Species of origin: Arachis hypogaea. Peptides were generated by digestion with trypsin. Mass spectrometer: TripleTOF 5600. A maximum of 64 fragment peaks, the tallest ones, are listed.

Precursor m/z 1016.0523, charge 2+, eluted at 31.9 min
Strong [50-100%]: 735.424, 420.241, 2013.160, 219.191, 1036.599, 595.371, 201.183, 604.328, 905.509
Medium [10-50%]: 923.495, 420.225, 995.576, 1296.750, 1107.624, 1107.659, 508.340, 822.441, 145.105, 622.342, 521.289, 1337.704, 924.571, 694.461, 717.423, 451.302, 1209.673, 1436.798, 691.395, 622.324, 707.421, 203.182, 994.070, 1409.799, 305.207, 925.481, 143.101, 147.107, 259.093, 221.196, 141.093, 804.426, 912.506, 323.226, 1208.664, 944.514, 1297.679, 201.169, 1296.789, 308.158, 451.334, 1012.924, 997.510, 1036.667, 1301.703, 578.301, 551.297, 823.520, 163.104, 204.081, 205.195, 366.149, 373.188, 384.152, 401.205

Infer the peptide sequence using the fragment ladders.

The precursor, m/z 1016.0523 with charge state 2+, has neutral mass 2030.090 Da.

y series, C-terminal residue first, counted from water plus a proton (19.018):
y2 508.340: +489.322 = possibly G + K(+304.21)
y3 595.371: +87.031 = S
y? 995.576: +400.205 = unidentified residues
y? 1296.750: +301.174 = unidentified residues
Last y ion to MH+: 734.35 = unidentified residues

Reading the b ions from the N-terminus, with a proton (1.007) as the start:
b1 420.241: +419.234 = D with the terminal +304.21
b2 521.289: +101.048 = T
b3 622.342: +101.053 = T
b4 735.424: +113.082 = L/I
b5 822.441: +87.017 = S
b6 923.495: +101.054 = T
b7 1036.599: +113.104 = L/I
b8 1107.624: +71.025 = A
b9 1208.664: +101.040 = T
b10 1337.704: +129.040 = E

Given the precursor mass, the b ion at 1337.704 and the y ion at 595.371 break bonds that are 99.03 apart: V

Sequence with mass gaps: [iTRAQ8plex]-DTTLSTLATEVS[489.322 Da]. L is written for L/I.

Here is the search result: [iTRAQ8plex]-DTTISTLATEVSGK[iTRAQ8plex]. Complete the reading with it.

- GK[iTRAQ8plex]: calculated 489.322, observed 489.322
Total: 2030.136 Da calculated, 2030.090 Da from the precursor.

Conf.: 99%
Explained peaks: y2+ 508.340; y3+ 595.371; y7+ 995.576; y10+ 1296.750; y11+ 1409.799; b1+ 420.241; b2+ 521.289; b3+ 622.342; b4+ 735.424; b5+ 822.441; b6+ 923.495; b7+ 1036.599; b8+ 1107.624; b9+ 1208.664; b10+ 1337.704; b11+ 1436.798; b3-H2O+ 604.328; b5-H2O+ 804.426; a4+ 707.421; ATEV internal 401.205